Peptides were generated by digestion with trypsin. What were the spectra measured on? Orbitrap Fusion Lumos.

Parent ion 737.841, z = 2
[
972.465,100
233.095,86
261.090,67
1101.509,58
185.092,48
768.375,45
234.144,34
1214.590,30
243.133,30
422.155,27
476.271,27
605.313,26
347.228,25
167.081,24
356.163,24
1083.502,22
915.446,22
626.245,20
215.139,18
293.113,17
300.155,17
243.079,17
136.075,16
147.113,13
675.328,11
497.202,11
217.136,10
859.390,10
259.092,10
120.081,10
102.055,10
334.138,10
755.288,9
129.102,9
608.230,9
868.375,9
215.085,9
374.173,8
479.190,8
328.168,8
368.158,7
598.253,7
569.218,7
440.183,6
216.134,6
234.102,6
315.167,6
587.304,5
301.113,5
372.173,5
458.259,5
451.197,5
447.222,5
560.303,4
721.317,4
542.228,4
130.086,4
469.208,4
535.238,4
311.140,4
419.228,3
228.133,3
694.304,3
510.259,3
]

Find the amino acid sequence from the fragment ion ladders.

The precursor sits at m/z 737.841 with charge 2+, so the neutral mass is 1473.667 Da.

The y-ion series, read from the C-terminus, with a start of 19.018 (water plus a proton):
y1 147.113: +128.095 = K
y2 234.144: +87.031 = S
y3 347.228: +113.084 = L/I
y4 476.271: +129.043 = E
y5 605.313: +129.042 = E
y6 768.375: +163.062 = Y
y7 915.446: +147.071 = F
y8 972.465: +57.019 = G
y9 1101.509: +129.044 = E
y10 1214.590: +113.081 = L/I
Gap between the last y ion and the whole peptide (MH+): 260.08 = a gap that fits E + M (order open)

The b series goes from the N-terminus, and its starting value is a proton (1.007):
b2 261.090: +260.083 = a gap that fits E + M (order open)
b3 374.173: +113.083 = L/I

These singly charged ions give only part of the sequence: (260.083 Da)LEGFYEELSK. L stands for leucine or isoleucine, which have the same mass.

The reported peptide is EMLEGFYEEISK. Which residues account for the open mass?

EM weighs 260.083, for the gap of 260.083.
The whole peptide comes to 1473.670 Da, against 1473.667 measured.

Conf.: 0.99
Peak identities: {"a1": 102.055, "imm(F)": 120.081, "y1-H2O": 129.102, "y1-NH3": 130.086, "imm(Y)": 136.075, "y1": 147.113, "int. LE-CO": 215.139, "y2-H2O": 216.134, "a2": 233.095, "y2": 234.144, "b2-H2O": 243.079, "int. LE": 243.133, "int. EE": 259.092, "b2": 261.090, "int. YE": 293.113, "int. LEG": 300.155, "int. FY": 311.140, "int. EGF": 334.138, "y3": 347.228, "b3-H2O": 356.163, "int. GFY": 368.158, "b3": 374.173, "int. YEE": 422.155, "int. FYE": 440.183, "int. LEGF": 447.222, "y4-H2O": 458.259, "y4": 476.271, "int. EGFY": 497.202, "int. YEEI": 535.238, "b5-H2O": 542.228, "y5-H2O": 587.304, "y5": 605.313, "y6": 768.375, "y7": 915.446, "y8": 972.465, "y9-H2O": 1083.502, "y9": 1101.509, "y10": 1214.590}